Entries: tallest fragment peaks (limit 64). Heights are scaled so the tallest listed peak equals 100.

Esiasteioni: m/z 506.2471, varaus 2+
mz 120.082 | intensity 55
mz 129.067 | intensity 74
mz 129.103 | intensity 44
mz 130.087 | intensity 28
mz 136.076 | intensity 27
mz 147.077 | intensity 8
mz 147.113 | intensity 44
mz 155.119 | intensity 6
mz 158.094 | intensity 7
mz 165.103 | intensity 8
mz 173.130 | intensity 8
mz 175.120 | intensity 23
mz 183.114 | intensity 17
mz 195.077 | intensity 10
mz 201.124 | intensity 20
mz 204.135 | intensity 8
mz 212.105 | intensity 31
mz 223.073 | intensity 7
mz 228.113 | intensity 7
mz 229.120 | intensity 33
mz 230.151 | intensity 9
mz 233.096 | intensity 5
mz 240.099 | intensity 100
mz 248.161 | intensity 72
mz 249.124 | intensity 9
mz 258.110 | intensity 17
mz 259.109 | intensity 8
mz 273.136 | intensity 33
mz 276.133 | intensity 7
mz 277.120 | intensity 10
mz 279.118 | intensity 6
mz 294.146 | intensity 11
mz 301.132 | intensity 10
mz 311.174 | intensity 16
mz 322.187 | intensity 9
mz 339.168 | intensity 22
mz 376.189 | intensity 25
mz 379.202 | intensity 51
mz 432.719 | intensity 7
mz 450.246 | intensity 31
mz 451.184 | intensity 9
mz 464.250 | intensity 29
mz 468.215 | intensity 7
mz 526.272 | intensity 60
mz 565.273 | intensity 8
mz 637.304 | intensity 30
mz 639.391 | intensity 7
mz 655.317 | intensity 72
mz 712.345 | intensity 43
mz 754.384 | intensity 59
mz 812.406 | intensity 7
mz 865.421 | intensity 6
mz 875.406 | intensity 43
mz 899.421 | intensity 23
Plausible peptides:
- EQVEFMTK - 99%
Formula: C44H70N10O15S
Theoretical neutral mass: 1010.4743 Da
Error: +5.3 ppm
Intensity explained: 60%
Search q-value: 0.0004
Precursor neutral mass: 1010.480 Da
Identified fragments:
  147.113 y1
  248.161 y2
  379.202 y3
  526.272 y4
  655.317 y5
  754.384 y6
  258.110 b2
  129.103 y1-18
  130.087 y1-17
  230.151 y2-18
  637.304 y5-18
  865.421 y7-17
  432.719 y7-18^2+
  240.099 b2-18
  339.168 b3-18
  468.215 b4-18
  201.124 int. VE-28
  229.120 int. VE
  233.096 int. MT
  249.124 int. EF-28
  259.109 int. EF-18
  277.120 int. EF
  279.118 int. FM
  376.189 int. VEF
  120.082 F immonium

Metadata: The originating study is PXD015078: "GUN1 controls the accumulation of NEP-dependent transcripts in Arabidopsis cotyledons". The sample material stems from Arabidopsis thaliana. Proteins were subjected to digestion with trypsin. Instrument used: Q Exactive.